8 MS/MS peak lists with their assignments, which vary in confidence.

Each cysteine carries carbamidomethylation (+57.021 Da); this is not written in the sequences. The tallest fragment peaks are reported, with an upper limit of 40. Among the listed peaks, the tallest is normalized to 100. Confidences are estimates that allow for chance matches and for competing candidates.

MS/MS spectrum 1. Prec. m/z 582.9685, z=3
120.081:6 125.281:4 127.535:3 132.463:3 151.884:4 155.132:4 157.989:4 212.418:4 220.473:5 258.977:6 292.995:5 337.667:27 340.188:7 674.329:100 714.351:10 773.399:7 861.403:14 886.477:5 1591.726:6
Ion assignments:
674.33 → y5
337.67 → y5 2+
773.40 → y6 +V
886.48 → y7 +L
714.35 → b7
861.40 → b8 +F
340.19 → int(PEL)
120.08 → imm. F
Best match: AGM[+15.9949]PELVFLVPELCR
Estimated confidence: 75%
Other possibilities: AGMPELVYLVPELCR [10%]

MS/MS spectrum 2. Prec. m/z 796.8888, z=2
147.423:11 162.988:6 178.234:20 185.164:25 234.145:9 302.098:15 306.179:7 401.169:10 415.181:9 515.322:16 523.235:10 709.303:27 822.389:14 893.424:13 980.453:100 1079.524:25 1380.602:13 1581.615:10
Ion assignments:
234.15 → y2 +SK
523.24 → y5 +SSD
709.30 → y7 +AD
822.39 → y8 +L
893.42 → y9 +A
980.45 → y10 +S
1079.52 → y11 +V
1380.60 → y14 +DDA
185.16 → a2
302.10 → int(DDA)
401.17 → int(DDAV)
415.18 → int(LDDA)
Best match: VLDDAVSALADSSDSK
Estimated confidence: 99%
Other possibilities: none
Mods: none | Share of listed intensity explained: 79% | Backbone bonds with an ion: 8 of 15 | Protein: Uncharacterized protein LOC113492632 (LOC113492632, A0A7E5VCM3)

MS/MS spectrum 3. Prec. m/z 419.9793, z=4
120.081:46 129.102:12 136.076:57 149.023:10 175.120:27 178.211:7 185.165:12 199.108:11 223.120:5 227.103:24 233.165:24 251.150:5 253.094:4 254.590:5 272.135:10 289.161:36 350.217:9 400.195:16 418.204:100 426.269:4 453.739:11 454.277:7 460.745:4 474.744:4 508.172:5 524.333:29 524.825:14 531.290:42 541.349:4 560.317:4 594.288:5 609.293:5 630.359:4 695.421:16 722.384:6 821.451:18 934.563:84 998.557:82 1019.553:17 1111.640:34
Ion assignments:
175.12 → y1 +R
289.16 → y2 +N
418.20 → y3 +E
531.29 → y4 +I
630.36 → y5 +V
350.22 → b3 +VIH
594.29 → b5 +DE
722.38 → b6 +K
821.45 → b7 +V
272.14 → y2-NH3
400.20 → y3-H2O
185.17 → a2
Best match: VIHDEKVPEVIENR
Estimated confidence: 99%
Other possibilities: none
Mods: none | Share of listed intensity explained: 35% | Backbone bonds with an ion: 9 of 13 | Protein: Uncharacterized protein LOC113503217 isoform X2 (LOC113503217, A0A7E5WJN7)

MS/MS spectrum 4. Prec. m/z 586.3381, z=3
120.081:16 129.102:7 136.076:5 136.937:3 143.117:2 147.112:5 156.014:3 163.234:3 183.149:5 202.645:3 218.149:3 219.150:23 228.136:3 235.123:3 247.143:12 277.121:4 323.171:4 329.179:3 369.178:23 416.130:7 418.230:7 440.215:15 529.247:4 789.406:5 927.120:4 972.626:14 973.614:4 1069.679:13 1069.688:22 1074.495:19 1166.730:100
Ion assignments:
147.11 → y1 +K
972.63 → y8
1069.68 → y9 +P
1166.73 → y10 +P
247.14 → b2 +VF
129.10 → y1-H2O
219.15 → a2
277.12 → int(FE)
323.17 → int(QPP)
120.08 → imm. F
Best match: VFESQPPPQLVFLKK
Estimated confidence: 90%
Other possibilities: none
Mods: none | Share of listed intensity explained: 57% | Backbone bonds with an ion: 5 of 14 | Protein: Poly [ADP-ribose] polymerase (LOC113495048, A0A7E5VMM1)

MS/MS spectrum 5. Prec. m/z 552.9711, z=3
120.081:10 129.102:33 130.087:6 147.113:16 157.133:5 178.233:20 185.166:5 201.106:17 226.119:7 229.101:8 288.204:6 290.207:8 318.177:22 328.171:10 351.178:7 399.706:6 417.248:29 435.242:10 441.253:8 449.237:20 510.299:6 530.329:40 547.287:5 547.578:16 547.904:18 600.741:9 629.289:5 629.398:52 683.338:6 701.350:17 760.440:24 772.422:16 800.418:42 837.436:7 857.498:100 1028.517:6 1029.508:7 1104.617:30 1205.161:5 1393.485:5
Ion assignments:
147.11 → y1 +K
318.18 → y3 +GN
417.25 → y4 +V
530.33 → y5 +L
629.40 → y6 +V
760.44 → y7 +M
857.50 → y8 +P
701.35 → b6
351.18 → b6 2+
800.42 → b7 +V
449.24 → b8 2+ +P
1028.52 → b9 +M
129.10 → y1-H2O
130.09 → y1-NH3
683.34 → b6-H2O
772.42 → a7
547.29 → precursor-NH3 3+
201.11 → int(PM-CO)
229.10 → int(PM)
328.17 → int(VPM)
441.25 → int(PMVL)
Best match: VKDKDDVPMVLVGNK
Estimated confidence: 99%
Other possibilities: none
Mods: none | Share of listed intensity explained: 73% | Backbone bonds with an ion: 8 of 14 | Protein: small monomeric GTPase (LOC113497012, A0A7E5VVU4)

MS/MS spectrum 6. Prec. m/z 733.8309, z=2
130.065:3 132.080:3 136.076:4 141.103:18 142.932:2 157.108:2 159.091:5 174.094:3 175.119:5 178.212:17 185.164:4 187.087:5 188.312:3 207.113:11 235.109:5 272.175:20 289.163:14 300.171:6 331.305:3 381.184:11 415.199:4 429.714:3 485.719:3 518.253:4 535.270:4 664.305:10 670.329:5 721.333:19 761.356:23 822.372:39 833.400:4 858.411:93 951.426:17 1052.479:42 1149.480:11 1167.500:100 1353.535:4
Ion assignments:
175.12 → y1 +R
535.27 → y4 +CIS
664.31 → y5 +E
721.33 → y6 +G
822.37 → y7 +T
951.43 → y8 +E
1052.48 → y9 +T
1167.50 → y10 +D
300.17 → b2 +LW
415.20 → b3 +D
157.11 → y1-H2O
1149.48 → y10-H2O
272.18 → a2
159.09 → imm. W
Best match: LWDTETGECISR
Estimated confidence: 99%
Other possibilities: none
Mods: only the fixed ones | Share of listed intensity explained: 54% | Backbone bonds with an ion: 8 of 11

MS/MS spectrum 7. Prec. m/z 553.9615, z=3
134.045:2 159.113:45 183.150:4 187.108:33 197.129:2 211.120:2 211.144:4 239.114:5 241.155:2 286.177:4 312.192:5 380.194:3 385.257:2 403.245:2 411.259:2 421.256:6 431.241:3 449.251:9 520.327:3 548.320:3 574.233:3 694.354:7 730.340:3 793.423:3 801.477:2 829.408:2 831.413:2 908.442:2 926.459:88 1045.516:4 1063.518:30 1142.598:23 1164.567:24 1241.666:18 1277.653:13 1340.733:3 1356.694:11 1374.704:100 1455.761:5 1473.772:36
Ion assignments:
134.05 → y1 +D
574.23 → y5
730.34 → y6 +R
829.41 → y7 +V
926.46 → y8 +P
1063.52 → y9 +H
1164.57 → y10 +T
1277.65 → y11 +L
1374.70 → y12 +P
1473.77 → y13 +V
187.11 → b2 +SV
286.18 → b3 +V
908.44 → y8-H2O
1045.52 → y9-H2O
1356.69 → y12-H2O
1455.76 → y13-H2O
159.11 → a2
183.15 → int(PL-CO)
197.13 → int(VP)
211.12 → int(TH-CO)
211.14 → int(PL)
239.11 → int(TH)
312.19 → int(PLT)
411.26 → int(VPLT)
449.25 → int(PLTH)
694.35 → int(PVRPED)
Best match: SVVPLTHPVRPEDVD
Estimated confidence: 99%
Other possibilities: none
Mods: none | Share of listed intensity explained: 86% | Backbone bonds with an ion: 10 of 14 | Protein: N-alpha-acetyltransferase 20 (LOC113496070, A0A7E5VRR8)

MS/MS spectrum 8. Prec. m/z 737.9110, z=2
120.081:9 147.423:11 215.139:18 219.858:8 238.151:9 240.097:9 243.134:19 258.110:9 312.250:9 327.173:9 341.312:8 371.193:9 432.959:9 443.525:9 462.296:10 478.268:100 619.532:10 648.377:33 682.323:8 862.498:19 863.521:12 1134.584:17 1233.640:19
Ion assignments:
478.27 → y4
648.38 → y6 +GI
862.50 → y8 +TL
243.13 → b2 +LE
371.19 → b3 +Q
215.14 → a2
240.10 → int(EQ-H2O)
258.11 → int(EQ)
120.08 → imm. F
Best match: LEQEITLGIPSFK
Estimated confidence: 90%
Other possibilities: none
Mods: none | Share of listed intensity explained: 60% | Backbone bonds with an ion: 5 of 12 | Protein: Nuclear valosin-containing protein-like (LOC113495566, A0A7E5VP84)

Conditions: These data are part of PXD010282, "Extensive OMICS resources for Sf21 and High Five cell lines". Organisms in this study: Spodoptera frugiperda and Trichoplusia ni. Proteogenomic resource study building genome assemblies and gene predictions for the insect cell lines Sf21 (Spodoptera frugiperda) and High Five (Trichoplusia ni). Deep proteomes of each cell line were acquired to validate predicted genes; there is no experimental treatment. Proteins were proteolysed with trypsin. Fragments with a clear isotope pattern were recalculated as singly charged ions.